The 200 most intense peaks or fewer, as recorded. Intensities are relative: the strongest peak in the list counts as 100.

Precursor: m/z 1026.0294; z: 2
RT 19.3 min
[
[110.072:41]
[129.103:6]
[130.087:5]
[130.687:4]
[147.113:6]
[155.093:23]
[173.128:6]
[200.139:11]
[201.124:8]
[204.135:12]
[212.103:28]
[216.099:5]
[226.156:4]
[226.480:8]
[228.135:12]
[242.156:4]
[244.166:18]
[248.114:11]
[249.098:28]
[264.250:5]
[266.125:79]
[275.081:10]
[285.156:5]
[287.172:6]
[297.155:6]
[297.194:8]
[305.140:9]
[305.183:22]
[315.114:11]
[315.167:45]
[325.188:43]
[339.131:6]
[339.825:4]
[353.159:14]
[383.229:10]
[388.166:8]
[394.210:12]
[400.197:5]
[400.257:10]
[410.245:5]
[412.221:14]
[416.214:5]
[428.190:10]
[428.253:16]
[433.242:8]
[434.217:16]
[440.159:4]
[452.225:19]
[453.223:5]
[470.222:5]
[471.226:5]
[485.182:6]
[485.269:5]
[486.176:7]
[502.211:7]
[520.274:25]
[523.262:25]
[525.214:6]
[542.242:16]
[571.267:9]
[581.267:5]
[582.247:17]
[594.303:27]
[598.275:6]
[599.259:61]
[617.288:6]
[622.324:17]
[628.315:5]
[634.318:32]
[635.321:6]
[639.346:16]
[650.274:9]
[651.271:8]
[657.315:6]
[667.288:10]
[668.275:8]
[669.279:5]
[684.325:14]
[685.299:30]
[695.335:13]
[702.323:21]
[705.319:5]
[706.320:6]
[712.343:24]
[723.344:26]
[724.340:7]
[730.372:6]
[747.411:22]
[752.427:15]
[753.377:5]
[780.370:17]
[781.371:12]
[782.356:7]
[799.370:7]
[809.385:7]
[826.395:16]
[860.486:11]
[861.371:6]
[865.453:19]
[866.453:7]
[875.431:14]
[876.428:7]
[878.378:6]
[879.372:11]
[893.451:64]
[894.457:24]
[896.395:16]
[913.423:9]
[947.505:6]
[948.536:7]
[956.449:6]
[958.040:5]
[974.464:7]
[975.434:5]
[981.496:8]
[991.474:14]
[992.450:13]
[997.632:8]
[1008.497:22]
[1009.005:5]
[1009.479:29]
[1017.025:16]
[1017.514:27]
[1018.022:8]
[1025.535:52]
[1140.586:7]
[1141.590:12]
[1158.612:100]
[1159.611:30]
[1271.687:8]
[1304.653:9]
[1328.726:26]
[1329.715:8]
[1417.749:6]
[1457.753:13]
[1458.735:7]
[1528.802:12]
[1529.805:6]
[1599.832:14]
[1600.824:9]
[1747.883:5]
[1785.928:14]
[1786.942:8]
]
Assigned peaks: 147.113 (y1 +K) | 204.135 (y2 +G) | 305.183 (y3 +T) | 433.242 (y4 +Q) | 520.274 (y5 +S) | 634.318 (y6 +N) | 747.411 (y7 +L) | 860.486 (y8 +L) | 947.505 (y9 +S) | 1158.612 (y11 +PN) | 1271.687 (y12 +L) | 1328.726 (y13 +G) | 1457.753 (y14 +E) | 1528.802 (y15 +A) | 1599.832 (y16 +A) | 1785.928 (y18 +SV) | 266.125 (b2 +HQ) | 353.159 (b3 +S) | 452.225 (b4 +V) | 523.262 (b5 +A) | 594.303 (b6 +A) | 723.344 (b7 +E) | 780.370 (b8 +G) | 893.451 (b9 +L) | 1304.653 (b13) | 1417.749 (b14 +L) | 129.103 (y1-18) | 130.087 (y1-17) | 287.172 (y3-18) | 416.214 (y4-17) | 617.288 (y6-17) | 730.372 (y7-17) | 1140.586 (y11-18) | 1141.590 (y11-17) | 248.114 (b2-18) | 249.098 (b2-17) | 434.217 (b4-18) | 706.320 (b7-17) | 875.431 (b9-18) | 865.453 (a9) | 1017.025 (precursor-18^2) | 1017.514 (precursor-17^2) | 173.128 (SL-28 internal) | 200.139 (LN-28 internal) | 201.124 (SL internal) | 212.103 (PN internal) | 216.099 (QS internal) | 228.135 (LN internal) | 297.155 (QSV-18 internal) | 315.167 (QSV internal) | 325.188 (LPN internal) | 412.221 (LPNS internal) | 428.253 (NSLL internal) | 639.346 (PNSLLN internal) | 110.072 (immonium H) | 635.321 (y6 13C) | 781.371 (b8 13C) | 866.453 (a9 13C) | 876.428 (b9-18 13C) | 894.457 (b9 13C) | 1018.022 (precursor-17^2 13C) | 1159.611 (y11 13C) | 1529.805 (y15 13C) | 1600.824 (y16 13C) | 1786.942 (y18 13C)
Sequence: HQSVAAEGLPNSLLNSQTGK [firm]
Molecular formula: C86H143N27O31
Backbone bonds with an ion: 17 of 19
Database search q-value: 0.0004
Source protein: Topoisomerase 1-associated factor 1 (TOF1, P53840)
Location: 406-425
Organism: Saccharomyces cerevisiae
Precursor neutral mass: 2050.044 Da

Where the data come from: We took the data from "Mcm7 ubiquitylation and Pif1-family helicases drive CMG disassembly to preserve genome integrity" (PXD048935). The sample comes from Saccharomyces cerevisiae. Enzyme used for proteolysis: trypsin. Spectra from Orbitrap Exploris 480.